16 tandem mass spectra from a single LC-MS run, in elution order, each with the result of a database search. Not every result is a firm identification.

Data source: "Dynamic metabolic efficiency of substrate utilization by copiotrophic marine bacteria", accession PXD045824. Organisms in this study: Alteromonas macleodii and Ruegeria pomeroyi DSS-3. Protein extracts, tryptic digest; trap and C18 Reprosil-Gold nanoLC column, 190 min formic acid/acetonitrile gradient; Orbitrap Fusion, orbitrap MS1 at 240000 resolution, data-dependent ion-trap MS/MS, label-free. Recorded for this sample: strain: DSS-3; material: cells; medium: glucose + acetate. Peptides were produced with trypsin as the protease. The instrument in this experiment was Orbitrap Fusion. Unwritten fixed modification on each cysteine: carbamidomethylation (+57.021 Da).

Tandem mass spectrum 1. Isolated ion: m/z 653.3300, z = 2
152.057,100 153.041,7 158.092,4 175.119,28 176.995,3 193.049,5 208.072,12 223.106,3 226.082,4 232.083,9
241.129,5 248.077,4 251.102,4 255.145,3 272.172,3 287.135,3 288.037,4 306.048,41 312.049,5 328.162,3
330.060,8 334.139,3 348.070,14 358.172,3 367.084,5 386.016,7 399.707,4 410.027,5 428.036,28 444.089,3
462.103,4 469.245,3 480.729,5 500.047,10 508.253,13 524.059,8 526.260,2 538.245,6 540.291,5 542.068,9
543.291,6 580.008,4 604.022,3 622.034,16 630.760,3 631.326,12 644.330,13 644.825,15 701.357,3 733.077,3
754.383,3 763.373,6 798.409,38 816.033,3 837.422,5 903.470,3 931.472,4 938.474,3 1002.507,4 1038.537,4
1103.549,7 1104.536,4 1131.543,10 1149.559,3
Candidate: YSTRPGTPAAER (99%)
PTMs: none
Formula: C55H88N18O19
Monoisotopic mass: 1304.6473 Da
Explained intensity: 33%
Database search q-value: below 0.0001
Order not fixed by the main ion series: Y1-S2, T3-R4, P8-A9
Matched peaks:
  798.409 y8
  175.119 y1
  644.825 prec-NH3²⁺
  508.253 b4
  644.330 y6
  1131.543 b11
  1103.549 a11
  543.291 y5
  763.373 b7
  251.102 b2
  399.707 y8²⁺
  931.472 b9
  1002.507 b10
  158.092 y1-NH3
  1038.537 y10-NH3
  223.106 a2
  334.139 b3-H2O
  903.470 a9
  358.172 y3-NH3
  287.135 y2-NH3
  469.245 y9-NH3²⁺
  701.357 y7
  526.260 y5-NH3

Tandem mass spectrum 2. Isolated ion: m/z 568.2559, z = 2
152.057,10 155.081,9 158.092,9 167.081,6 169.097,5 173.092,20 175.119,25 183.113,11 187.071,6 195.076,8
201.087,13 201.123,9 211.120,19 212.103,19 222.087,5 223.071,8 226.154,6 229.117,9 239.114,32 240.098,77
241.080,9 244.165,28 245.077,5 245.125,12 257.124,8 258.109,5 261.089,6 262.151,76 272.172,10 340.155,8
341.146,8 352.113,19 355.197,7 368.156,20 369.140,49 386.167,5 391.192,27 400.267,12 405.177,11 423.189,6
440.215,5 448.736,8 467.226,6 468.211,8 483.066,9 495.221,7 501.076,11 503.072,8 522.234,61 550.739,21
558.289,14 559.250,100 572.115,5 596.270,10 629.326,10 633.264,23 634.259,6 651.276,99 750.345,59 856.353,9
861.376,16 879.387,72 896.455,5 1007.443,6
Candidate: QQEVEMESR (99%)
PTMs: none
Formula: C44H74N14O19S
Monoisotopic mass: 1134.4975 Da
Explained intensity: 70%
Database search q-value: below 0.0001
Order not fixed by the main ion series: none
Matched peaks:
  559.250 prec-H2O²⁺
  651.276 y5
  240.098 b2-NH3
  262.151 y2
  879.387 y7
  522.234 y4
  750.345 y6
  369.140 b3-NH3
  239.114 b2-H2O
  391.192 y3
  175.119 y1
  633.264 y5-H2O
  368.156 b3-H2O
  861.376 y7-H2O
  245.125 y2-NH3
  596.270 b5-H2O
  229.117 int EV
  158.092 y1-NH3
  201.123 int EV-CO
  856.353 b7-H2O
  257.124 b2
  468.211 b4-NH3
  495.221 y8-H2O²⁺
  261.089 int EM
  1007.443 y8
  467.226 b4-H2O
  258.109 int QE
  386.167 b3

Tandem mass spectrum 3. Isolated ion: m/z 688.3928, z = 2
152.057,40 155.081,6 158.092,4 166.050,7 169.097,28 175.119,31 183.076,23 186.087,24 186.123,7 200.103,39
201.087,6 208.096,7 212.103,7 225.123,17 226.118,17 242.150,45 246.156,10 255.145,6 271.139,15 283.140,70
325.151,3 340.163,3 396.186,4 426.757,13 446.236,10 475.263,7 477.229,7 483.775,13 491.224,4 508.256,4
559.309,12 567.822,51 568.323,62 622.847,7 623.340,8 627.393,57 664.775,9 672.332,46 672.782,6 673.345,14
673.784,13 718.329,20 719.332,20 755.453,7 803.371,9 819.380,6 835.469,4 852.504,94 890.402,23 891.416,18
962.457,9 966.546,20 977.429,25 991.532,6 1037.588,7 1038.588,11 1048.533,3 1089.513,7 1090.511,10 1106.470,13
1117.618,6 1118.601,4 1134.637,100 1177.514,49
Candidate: LQPANPQPGGLKR (99%)
PTMs: none
Formula: C60H102N20O17
Monoisotopic mass: 1374.7732 Da
Explained intensity: 58%
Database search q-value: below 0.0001
Order not fixed by the main ion series: L1-Q2, P8-K12
Matched peaks:
  1134.637 y11
  852.504 y8
  283.140 int PAN
  568.323 y11²⁺ iso1
  627.393 y6
  567.822 y11²⁺
  242.150 b2
  175.119 y1
  169.097 int PA
  186.087 int AN
  966.546 y9
  225.123 b2-NH3
  226.118 int QP
  483.775 y9²⁺
  426.757 y8²⁺
  559.309 y11-NH3²⁺
  623.340 y12-NH3²⁺
  1037.588 y10
  755.453 y7
  475.263 y9-NH3²⁺
  212.103 int NP
  1117.618 y11-NH3
  155.081 int PG
  158.092 y1-NH3
  340.163 int NPQ
Probably mixed in: AQAESSMPEAEAR, 2+, precursor 688.81. Ions: b2 200.103, y2 246.156, b3 271.139, y4 446.236, y6 672.332, y7 803.371, y8 890.402, y9 977.429, y10 1106.470, y11 1177.514

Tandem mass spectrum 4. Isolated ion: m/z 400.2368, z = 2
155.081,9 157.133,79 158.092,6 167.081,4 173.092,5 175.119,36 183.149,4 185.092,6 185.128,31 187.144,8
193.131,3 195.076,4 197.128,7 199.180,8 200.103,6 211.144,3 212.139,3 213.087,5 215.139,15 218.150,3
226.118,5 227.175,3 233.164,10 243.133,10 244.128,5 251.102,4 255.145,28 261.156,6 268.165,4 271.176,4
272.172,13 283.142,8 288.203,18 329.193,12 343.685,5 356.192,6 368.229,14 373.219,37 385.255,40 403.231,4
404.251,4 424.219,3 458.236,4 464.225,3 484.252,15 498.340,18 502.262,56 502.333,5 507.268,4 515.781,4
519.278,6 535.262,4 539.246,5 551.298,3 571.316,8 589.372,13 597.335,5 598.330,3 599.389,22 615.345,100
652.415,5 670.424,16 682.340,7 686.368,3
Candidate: ALLETPR (99%)
PTMs: none
Formula: C35H62N10O11
Monoisotopic mass: 798.4600 Da
Explained intensity: 56%
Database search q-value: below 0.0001
Order not fixed by the main ion series: A1-L2
Matched peaks:
  615.345 y5
  157.133 a2
  502.262 y4
  373.219 y3
  175.119 y1
  185.128 b2
  255.145 y2-NH3
  484.252 y4-H2O
  215.139 int LE-CO
  272.172 y2
  243.133 int LE
  199.180 int LL-CO
  356.192 y3-NH3
  158.092 y1-NH3
  597.335 y5-H2O
  227.175 int LL

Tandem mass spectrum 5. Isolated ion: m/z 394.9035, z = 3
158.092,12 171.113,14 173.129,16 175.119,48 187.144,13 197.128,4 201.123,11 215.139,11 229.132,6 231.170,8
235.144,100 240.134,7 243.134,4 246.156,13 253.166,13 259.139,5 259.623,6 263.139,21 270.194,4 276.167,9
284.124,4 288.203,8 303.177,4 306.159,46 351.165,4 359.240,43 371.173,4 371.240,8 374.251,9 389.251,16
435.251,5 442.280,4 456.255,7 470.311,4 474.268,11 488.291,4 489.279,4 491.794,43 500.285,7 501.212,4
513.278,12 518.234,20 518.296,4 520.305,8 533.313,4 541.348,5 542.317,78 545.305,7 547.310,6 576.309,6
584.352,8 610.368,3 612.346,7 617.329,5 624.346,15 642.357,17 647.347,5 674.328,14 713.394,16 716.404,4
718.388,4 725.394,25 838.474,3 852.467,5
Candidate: VTLRAPADLAR (99%)
PTMs: none
Formula: C51H91N17O15
Monoisotopic mass: 1181.6881 Da
Explained intensity: 50%
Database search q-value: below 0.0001
Order not fixed by the main ion series: none
Matched peaks:
  542.317 y10²⁺
  175.119 y1
  359.240 y3
  491.794 y9²⁺
  642.357 y6
  173.129 a2
  713.394 y7
  624.346 y6-H2O
  246.156 y2
  187.144 int TL-CO
  158.092 y1-NH3
  474.268 y4
  215.139 int TL
  201.123 b2
  371.240 int TLR
  456.255 y4-H2O
  545.305 y5
  240.134 int APA
  229.132 y2-NH3
  435.251 y8²⁺
  852.467 y8-NH3
  541.348 b5
  270.194 int LR
  284.124 int PAD
  470.311 b4
  533.313 y10-H2O²⁺
  442.280 int TLRA
  197.128 int TL-H2O

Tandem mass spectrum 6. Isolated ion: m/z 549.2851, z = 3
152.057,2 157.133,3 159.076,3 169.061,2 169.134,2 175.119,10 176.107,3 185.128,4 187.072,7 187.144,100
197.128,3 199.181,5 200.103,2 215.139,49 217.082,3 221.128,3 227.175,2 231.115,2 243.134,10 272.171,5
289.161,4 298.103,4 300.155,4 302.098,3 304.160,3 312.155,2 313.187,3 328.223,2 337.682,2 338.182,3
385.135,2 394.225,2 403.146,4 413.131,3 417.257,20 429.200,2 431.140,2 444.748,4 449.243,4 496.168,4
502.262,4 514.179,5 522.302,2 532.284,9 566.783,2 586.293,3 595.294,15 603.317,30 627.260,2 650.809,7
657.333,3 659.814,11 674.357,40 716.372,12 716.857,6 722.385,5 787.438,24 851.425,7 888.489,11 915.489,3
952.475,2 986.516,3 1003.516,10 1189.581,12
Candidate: TLLEGEDTLAADKNR (99%)
PTMs: none
Formula: C68H116N20O27
Monoisotopic mass: 1644.8319 Da
Explained intensity: 82%
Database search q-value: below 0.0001
Order not fixed by the main ion series: T1-L2
Matched peaks:
  187.144 a2
  215.139 b2
  674.357 y6
  603.317 y5
  787.438 y7
  417.257 y3
  595.294 y11²⁺
  1189.581 y11
  888.489 y8
  659.814 y12²⁺
  175.119 y1
  1003.516 y9
  243.134 int LE
  532.284 y4
  650.809 y12-H2O²⁺
  187.072 int EG
  199.181 int LL-CO
  185.128 int LA
  300.155 int LEG
  502.262 y9²⁺
  444.748 y8²⁺
  289.161 y2
  403.146 int GEDT
  157.133 int LA-CO
  197.128 b2-H2O
  159.076 int EG-CO
  217.082 int DT
  586.293 y5-NH3
  302.098 int GED
  657.333 y6-NH3
  328.223 b3
  169.061 int EG-H2O
  227.175 int LL
  337.682 y6²⁺
  431.140 int EGED
  566.783 y10²⁺
  429.200 int LEGE
  394.225 y7²⁺

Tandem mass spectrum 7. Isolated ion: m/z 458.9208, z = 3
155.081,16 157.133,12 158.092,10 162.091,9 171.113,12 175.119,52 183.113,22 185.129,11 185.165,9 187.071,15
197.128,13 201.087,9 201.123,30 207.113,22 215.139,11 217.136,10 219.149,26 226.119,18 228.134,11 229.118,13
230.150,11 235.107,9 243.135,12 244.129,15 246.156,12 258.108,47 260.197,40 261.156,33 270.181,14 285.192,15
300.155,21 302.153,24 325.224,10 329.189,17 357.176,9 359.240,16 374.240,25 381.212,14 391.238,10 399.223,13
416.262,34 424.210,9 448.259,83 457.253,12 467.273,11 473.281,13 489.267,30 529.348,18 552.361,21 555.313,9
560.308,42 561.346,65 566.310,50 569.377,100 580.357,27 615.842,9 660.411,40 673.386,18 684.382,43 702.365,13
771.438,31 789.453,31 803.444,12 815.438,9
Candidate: TKLETELADLNK (99%)
PTMs: none
Formula: C59H103N15O22
Monoisotopic mass: 1373.7402 Da
Explained intensity: 15%
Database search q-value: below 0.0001
Order not fixed by the main ion series: T1-K2, L3-E6, N11-K12
Matched peaks:
  560.308 y5
  261.156 y2
  489.267 y4
  374.240 y3
  673.386 y6
  244.129 y2-NH3
  702.365 b6
  399.223 b7-H2O²⁺
  230.150 b2
  325.224 b3-H2O
  555.313 b5-H2O

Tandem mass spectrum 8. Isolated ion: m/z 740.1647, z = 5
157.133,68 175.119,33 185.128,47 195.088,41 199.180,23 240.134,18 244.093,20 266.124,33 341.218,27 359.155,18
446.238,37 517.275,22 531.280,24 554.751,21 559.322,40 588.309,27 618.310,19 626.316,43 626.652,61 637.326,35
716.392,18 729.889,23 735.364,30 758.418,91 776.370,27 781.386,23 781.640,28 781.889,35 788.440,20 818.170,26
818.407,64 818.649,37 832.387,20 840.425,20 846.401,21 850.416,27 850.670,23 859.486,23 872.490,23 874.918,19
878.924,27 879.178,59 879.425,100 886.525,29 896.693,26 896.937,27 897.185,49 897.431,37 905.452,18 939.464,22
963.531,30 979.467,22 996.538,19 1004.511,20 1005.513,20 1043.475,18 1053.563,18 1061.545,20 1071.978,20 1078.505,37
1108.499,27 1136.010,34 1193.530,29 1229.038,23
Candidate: LADQFGSRPGAVTNRYYEQDDADLQKGLAANNAK (60%)
Matched peaks:
  758.418 y8
  157.133 a2
  185.128 b2
  446.238 y4
  886.525 y9
  588.309 y6
  517.275 y5

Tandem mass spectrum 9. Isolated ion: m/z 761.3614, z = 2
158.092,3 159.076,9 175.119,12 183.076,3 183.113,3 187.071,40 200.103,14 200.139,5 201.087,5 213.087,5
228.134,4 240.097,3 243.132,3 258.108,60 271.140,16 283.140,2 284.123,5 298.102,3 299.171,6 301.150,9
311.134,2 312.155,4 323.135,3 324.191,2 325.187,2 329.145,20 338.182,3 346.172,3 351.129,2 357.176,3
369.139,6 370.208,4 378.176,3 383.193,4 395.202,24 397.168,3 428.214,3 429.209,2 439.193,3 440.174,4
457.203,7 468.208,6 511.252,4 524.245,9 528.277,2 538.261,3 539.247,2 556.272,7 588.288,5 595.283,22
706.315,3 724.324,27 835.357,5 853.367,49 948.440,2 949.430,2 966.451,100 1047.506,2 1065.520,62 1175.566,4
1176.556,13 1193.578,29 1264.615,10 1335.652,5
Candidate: GEAAQVLEEAEGYR (99%)
PTMs: none
Formula: C64H100N18O25
Monoisotopic mass: 1520.7107 Da
Explained intensity: 91%
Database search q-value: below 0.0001
Order not fixed by the main ion series: G1-E2
Matched peaks:
  966.451 y8
  1065.520 y9
  258.108 b3
  853.367 y7
  187.071 b2
  1193.578 y10
  724.324 y6
  395.202 y3
  595.283 y5
  329.145 b4
  271.140 int AAQ
  200.103 int AQ
  1176.556 y10-NH3
  175.119 y1
  1264.615 y11
  159.076 a2
  524.245 y4
  301.150 a4
  457.203 b5
  556.272 b6
  299.171 int AQV
  588.288 y10-H2O²⁺
  835.357 y7-H2O
  1335.652 y12
  201.087 int EA
  200.139 int QV-CO
  370.208 int AAQV
  1175.566 y10-H2O
  228.134 int QV
  440.174 b5-NH3
  183.076 int EA-H2O
  243.132 int LE
  439.193 b5-H2O
  706.315 y6-H2O
  338.182 y2
  240.097 b3-H2O
  378.176 y3-NH3
  538.261 b6-H2O
  158.092 y1-NH3
  528.277 a6
  948.440 y8-H2O
  539.247 b6-NH3
  311.134 b4-H2O
  429.209 a5
  1047.506 y9-H2O
  949.430 y8-NH3

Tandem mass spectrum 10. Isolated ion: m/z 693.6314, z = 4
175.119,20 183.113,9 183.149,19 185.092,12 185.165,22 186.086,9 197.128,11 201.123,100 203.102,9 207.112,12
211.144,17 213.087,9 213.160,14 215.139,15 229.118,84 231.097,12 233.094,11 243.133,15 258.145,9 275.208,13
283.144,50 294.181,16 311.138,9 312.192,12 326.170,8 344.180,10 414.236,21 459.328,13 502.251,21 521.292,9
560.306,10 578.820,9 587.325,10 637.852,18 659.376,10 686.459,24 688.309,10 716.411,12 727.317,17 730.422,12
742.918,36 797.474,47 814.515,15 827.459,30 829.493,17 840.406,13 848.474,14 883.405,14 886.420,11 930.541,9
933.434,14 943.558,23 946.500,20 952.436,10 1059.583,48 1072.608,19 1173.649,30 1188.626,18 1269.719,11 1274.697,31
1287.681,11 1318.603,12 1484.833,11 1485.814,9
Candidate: VELSYRPVITEPLTTEEQGGIALKK (90%)
PTMs: none
Formula: C124H207N31O40
Monoisotopic mass: 2770.5117 Da
Explained intensity: 55%
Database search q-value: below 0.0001
Order not fixed by the main ion series: V1-E2, L3-E11, P12-L13, G19-I21, A22-L23
Matched peaks:
  201.123 a2
  229.118 b2
  742.918 y14²⁺
  1274.697 y12
  1173.649 y11
  686.459 y7
  943.558 y9
  185.165 int VI-CO
  1072.608 y10
  183.149 int PL-CO
  637.852 y12²⁺
  211.144 int PL
  294.181 int PLT-H2O
  814.515 y8
  215.139 int IT
  243.133 int EL
  213.160 int VI
  848.474 y23³⁺
  275.208 y2
  459.328 y4
  231.097 int TE
  312.192 int PLT
  185.092 int TT-H2O
  197.128 int PV
  1484.833 y14
  344.180 int ITE
  587.325 y11²⁺
  578.820 y11-NH3²⁺
  186.086 int QG
  203.102 int TT
  213.087 int TE-H2O
  326.170 int ITE-H2O

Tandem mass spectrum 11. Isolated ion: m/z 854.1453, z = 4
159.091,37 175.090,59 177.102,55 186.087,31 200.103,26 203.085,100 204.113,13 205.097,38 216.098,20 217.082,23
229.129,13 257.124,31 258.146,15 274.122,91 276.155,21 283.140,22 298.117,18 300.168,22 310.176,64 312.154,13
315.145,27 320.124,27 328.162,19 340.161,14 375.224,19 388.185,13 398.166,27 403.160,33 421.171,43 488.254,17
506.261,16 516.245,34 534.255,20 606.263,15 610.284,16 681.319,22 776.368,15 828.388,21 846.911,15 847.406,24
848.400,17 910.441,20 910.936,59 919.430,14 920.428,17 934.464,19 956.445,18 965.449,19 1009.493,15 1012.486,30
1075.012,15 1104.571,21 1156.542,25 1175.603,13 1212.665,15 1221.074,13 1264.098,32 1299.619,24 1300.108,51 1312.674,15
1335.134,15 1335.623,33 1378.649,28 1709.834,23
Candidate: AMAAGGAQSAASQYMNALRAPEATEHFAANDYK (90%)
PTMs: none
Formula: C145H221N43O49S2
Monoisotopic mass: 3412.5565 Da
Explained intensity: 38%
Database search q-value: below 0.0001
Order not fixed by the main ion series: A1-M2, A4-Q8, S12-Q13, N16-E25, A29-D31, Y32-K33
Matched peaks:
  203.085 b2
  274.122 b3
  310.176 y2
  175.090 a2
  1264.098 y22²⁺
  186.087 int AGG
  257.124 int GAQ
  1378.649 y25²⁺
  200.103 int AAG
  1156.542 y20²⁺
  1299.619 y23²⁺
  681.319 y6
  828.388 y7
  965.449 y8
  610.284 y5
  1075.012 y19²⁺
  1335.134 y24²⁺
  1009.493 y18²⁺
  919.430 y25³⁺
Probably mixed in: GFDTLWQPGQDHAGIATQMQVEK, 3+, precursor 853.08. Ions: b2 205.097, y2 276.155, b3 320.124, y3 375.224, b4 421.171, b5 534.255, b7 848.400, y8 934.464, y10 1104.571, y11 1175.603, y12 1312.674, y16 1709.834

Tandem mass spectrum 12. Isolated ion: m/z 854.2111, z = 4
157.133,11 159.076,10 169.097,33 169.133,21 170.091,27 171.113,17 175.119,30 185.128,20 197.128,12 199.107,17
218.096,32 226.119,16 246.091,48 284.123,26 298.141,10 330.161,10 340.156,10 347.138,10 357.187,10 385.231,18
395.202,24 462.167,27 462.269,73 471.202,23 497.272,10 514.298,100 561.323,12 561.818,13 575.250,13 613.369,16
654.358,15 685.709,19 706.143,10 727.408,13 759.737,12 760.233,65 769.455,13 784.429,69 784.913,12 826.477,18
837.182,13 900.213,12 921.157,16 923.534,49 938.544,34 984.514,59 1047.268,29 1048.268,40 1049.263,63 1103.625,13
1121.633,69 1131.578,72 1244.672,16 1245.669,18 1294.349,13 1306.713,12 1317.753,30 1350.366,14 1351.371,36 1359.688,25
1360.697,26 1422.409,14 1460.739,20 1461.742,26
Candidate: IALASRPTGAPEAANFSLEEAPVPTPGPGEVLVR (90%)
PTMs: none
Formula: C152H245N41O48
Monoisotopic mass: 3412.7991 Da
Explained intensity: 27%
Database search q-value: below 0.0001
Order not fixed by the main ion series: I1-A2, L3-A10, P11-A14, N15-A21, P22-V23, P24-T25, P28-V33
Matched peaks:
  462.269 y9²⁺
  1121.633 y11
  923.534 y9
  938.544 b10
  1317.753 y13
  175.119 y1
  284.123 int PGE
  185.128 b2
  826.477 y8
  385.231 y7²⁺
  226.119 int GAP
  769.455 y7
  1103.625 y11-H2O
  561.323 y11²⁺
  1306.713 b14
  157.133 a2
  298.141 int APE
Probably mixed in: NMTDLFEAGNVPLER, 2+, precursor 853.41. Ions: b2 246.091, b3 347.138, b4 462.167, y4 514.298, b5 575.250, y5 613.369, y6 727.408, y7 784.429, y9 984.514, y10 1131.578, y11 1244.672, y12 1359.688, y13 1460.739

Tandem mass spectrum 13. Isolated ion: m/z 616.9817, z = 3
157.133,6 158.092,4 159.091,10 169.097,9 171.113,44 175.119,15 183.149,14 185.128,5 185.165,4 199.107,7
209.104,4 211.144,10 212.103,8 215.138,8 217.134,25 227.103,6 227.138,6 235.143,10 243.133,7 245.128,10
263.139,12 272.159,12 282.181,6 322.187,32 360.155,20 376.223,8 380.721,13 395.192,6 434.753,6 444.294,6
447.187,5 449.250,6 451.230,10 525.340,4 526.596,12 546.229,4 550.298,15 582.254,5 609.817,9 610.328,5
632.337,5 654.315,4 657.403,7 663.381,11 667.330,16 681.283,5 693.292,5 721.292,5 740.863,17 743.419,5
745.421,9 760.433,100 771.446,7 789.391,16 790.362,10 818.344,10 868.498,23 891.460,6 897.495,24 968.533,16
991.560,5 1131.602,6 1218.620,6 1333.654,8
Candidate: GITPFDSYAHPLVEFR (99%)
PTMs: none
Formula: C87H125N21O24
Monoisotopic mass: 1847.9206 Da
Explained intensity: 68%
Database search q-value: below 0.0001
Order not fixed by the main ion series: G1-I2
Matched peaks:
  760.433 y6
  171.113 b2
  322.187 y2
  217.134 int PF-CO
  897.495 y7
  360.155 int PFD
  740.863 y12²⁺
  968.533 y8
  789.391 y13²⁺
  667.330 y11²⁺
  175.119 y1
  550.298 y4
  183.149 int PL-CO
  380.721 y6²⁺
  272.159 b3
  526.596 y13³⁺
  663.381 y5
  211.144 int PL
  245.128 int PF
  451.230 y3
  609.817 y10²⁺
  215.138 int IT
  1333.654 y11
  199.107 int TP
  449.250 y7²⁺
  1218.620 y10
  1131.602 y9
  447.187 int PFDS
  681.283 int PFDSYA
  158.092 y1-NH3
  209.104 int AH
Probably mixed in: YVLVPEPALPNGGVVIGR, 3+, precursor 617.35. Ions: b2 263.139, b3 376.223, y4 444.294, y7 657.403, y8 771.446, y9 868.498

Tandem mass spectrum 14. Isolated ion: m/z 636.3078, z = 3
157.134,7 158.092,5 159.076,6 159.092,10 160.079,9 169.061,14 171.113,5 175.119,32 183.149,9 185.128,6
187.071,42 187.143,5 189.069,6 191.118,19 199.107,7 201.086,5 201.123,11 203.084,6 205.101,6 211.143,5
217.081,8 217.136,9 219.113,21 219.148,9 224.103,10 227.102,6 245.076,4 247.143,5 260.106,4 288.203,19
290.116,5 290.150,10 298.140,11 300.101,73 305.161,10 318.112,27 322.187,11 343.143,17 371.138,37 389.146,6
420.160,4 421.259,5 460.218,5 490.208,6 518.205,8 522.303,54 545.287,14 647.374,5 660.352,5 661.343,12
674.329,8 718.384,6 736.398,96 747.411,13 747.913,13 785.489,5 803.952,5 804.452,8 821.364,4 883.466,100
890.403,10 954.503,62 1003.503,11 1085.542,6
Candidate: MISMGVDGLITDEPAMAR (90%)
PTMs: none
Formula: C79H135N21O27S3
Monoisotopic mass: 1905.8998 Da
Explained intensity: 8%
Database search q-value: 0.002
Order not fixed by the main ion series: M1-I10, T11-D12, P14-A17
Matched peaks:
  175.119 y1
  545.287 y5
  890.403 y8
  217.136 a2
  674.329 y6
  158.092 y1-NH3
Probably mixed in: EGMAFVDTVFR, 2+, precursor 636.31. Ions: b2 187.071, b3 318.112, y2 322.187, b4 389.146, y3 421.259, y4 522.303, y6 736.398, y7 883.466, y8 954.503, y9 1085.542

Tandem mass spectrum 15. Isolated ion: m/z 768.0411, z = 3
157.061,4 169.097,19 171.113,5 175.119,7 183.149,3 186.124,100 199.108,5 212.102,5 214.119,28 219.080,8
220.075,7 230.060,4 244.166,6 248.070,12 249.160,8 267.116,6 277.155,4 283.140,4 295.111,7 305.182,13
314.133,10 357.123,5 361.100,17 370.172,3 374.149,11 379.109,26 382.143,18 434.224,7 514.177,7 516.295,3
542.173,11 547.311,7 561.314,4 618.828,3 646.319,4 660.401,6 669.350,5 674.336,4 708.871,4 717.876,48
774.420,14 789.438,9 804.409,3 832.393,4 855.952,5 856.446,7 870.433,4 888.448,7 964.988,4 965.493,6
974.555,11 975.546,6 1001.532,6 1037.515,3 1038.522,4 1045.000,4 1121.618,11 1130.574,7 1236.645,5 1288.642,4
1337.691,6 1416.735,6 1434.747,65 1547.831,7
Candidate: NVCSMYLPTDFGKEILEGTK (99%)
PTMs: only the fixed ones
Formula: C101H160N24O33S2
Monoisotopic mass: 2301.1021 Da
Explained intensity: 82%
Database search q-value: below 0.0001
Order not fixed by the main ion series: N1-V2, S4-M5, G12-K13, E14-I15, G18-K20
Matched peaks:
  186.124 a2
  1434.747 y13
  717.876 y13²⁺
  214.119 b2
  379.109 int CSM
  382.143 int SMY
  361.100 int CSM-H2O
  774.420 y14²⁺
  305.182 y3
  248.070 int CS
  542.173 int CSMY
  374.149 b3
  974.555 y9
  1121.618 y10
  314.133 int PTD
  789.438 y7
  219.080 int SM
  249.160 int YL-CO
  1547.831 y14
  434.224 y4
  295.111 int MY
  547.311 y5
  856.446 y15²⁺ iso1
  220.075 int CS-CO
  1337.691 y12
  1416.735 y13-H2O
  965.493 y17²⁺ iso1
  267.116 int MY-CO
  855.952 y15²⁺
  1236.645 y11
  669.350 y12²⁺
  199.108 int PT
  357.123 b3-NH3
  171.113 int PT-CO
  230.060 int CS-H2O
  708.871 y13-H2O²⁺
  561.314 y10²⁺
  646.319 int PTDFGK
  1045.000 y18²⁺
  964.988 y17²⁺
  277.155 int YL
  618.828 y11²⁺

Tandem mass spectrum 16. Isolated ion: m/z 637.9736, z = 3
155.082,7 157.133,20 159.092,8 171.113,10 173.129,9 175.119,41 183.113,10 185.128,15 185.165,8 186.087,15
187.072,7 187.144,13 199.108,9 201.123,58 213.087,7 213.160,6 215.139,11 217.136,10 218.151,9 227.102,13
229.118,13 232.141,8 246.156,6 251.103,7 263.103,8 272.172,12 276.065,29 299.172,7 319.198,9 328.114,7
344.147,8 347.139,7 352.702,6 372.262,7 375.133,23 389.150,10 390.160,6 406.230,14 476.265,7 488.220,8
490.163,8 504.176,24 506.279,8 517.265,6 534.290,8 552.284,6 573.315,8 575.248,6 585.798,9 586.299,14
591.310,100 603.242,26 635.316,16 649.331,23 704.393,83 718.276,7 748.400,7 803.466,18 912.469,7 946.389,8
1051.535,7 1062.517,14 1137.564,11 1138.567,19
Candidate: DICDVLDDYVIGQSTAK (99%)
PTMs: only the fixed ones
Formula: C81H130N20O31S
Monoisotopic mass: 1910.8932 Da
Explained intensity: 55%
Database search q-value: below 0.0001
Order not fixed by the main ion series: D1-I2, L6-D8, A16-K17
Matched peaks:
  591.310 y6
  704.393 y7
  201.123 a2
  276.065 int CD
  603.242 b5
  504.176 b4
  375.133 int CDV
  803.466 y8
  186.087 int GQ
  406.230 y4
  229.118 b2
  171.113 int IG
  389.150 b3
  218.151 y2
  319.198 y3
  185.165 int VL-CO
  946.389 b8
  534.290 y5
  344.147 int LDD
  488.220 int ICDV
  299.172 int IGQ
  517.265 y5-NH3
  213.160 int VL
  352.702 y7²⁺
  575.248 a5
Probably mixed in: GMGAAVGQVPEYIEMVTR, 3+, precursor 636.65. Ions: y1 175.119, y4 506.279, y5 635.316, y6 748.400, y9 1137.564